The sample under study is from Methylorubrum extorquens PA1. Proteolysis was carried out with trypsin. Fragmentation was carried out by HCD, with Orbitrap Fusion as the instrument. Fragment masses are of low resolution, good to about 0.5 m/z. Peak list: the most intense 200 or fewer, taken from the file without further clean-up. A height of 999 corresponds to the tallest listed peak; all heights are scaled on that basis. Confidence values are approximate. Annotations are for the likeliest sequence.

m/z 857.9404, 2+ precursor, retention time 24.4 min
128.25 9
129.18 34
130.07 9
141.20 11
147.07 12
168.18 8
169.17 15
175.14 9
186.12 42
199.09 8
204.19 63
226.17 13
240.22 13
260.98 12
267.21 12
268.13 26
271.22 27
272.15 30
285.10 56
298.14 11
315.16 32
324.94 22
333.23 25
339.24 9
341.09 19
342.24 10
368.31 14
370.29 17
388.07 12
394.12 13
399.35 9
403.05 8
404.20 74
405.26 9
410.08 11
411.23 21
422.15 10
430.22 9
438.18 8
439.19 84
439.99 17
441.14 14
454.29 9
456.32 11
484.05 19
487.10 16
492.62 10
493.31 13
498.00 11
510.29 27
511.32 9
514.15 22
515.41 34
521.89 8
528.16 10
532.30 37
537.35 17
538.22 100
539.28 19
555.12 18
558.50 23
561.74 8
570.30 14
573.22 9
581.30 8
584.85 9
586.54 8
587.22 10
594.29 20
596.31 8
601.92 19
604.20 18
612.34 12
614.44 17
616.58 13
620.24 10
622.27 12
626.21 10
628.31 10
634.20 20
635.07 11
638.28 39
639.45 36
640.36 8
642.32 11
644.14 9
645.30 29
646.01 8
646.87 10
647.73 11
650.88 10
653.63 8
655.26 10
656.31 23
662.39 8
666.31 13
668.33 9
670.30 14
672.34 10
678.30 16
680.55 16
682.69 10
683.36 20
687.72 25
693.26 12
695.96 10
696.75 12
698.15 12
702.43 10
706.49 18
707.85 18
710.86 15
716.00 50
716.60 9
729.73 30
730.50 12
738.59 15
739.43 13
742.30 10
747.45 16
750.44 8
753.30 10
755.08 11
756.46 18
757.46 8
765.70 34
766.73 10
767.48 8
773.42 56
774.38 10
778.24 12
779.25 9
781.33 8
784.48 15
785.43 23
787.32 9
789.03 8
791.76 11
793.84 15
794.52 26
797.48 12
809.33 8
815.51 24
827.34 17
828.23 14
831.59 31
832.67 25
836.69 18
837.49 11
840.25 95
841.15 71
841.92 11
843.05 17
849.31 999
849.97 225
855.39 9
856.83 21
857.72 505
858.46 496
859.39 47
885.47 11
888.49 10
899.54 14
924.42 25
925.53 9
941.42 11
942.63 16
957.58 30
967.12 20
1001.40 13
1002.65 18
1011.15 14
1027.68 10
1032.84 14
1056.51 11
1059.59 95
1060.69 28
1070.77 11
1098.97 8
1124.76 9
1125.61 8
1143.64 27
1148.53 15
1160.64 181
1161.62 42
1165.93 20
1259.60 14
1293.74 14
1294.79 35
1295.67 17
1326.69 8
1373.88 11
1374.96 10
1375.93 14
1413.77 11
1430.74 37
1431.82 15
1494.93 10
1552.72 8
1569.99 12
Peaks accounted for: [(204.19, "y2"), (333.23, "y3"), (404.20, "y4"), (532.30, "y5"), (645.30, "y6"), (773.42, "y7"), (1059.59, "y10"), (1160.64, "y11"), (1430.74, "y14"), (716.00, "y14^2+"), (285.10, "b3"), (656.31, "b7"), (129.18, "y1-H2O"), (315.16, "y3-H2O"), (1143.64, "y11-NH3"), (268.13, "b3-NH3"), (439.19, "b5-NH3"), (538.22, "b6-NH3"), (638.28, "b7-H2O"), (924.42, "b10-H2O"), (1294.79, "b13-NH3"), (849.31, "precursor-H2O^2+"), (405.26, "y4 M+1"), (439.99, "b5-NH3 M+1"), (539.28, "b6-NH3 M+1"), (774.38, "y7 M+1"), (925.53, "b10-H2O M+1"), (1060.69, "y10 M+1"), (1161.62, "y11 M+1"), (1295.67, "b13-NH3 M+1"), (1431.82, "y14 M+1")]
Sequence: QGVGNVTGNDKLQAEGK (near certain, 99%)
Mods: none
Precursor error: +1.0 ppm
Share of listed intensity explained: 38%
Cleavages seen: 9 of 16
Protein's organism: Methylorubrum extorquens
Observed mass: 1713.866 Da
Residues the ladder does not order: Q1-V3, G4-V6, G8-D10, G16-K17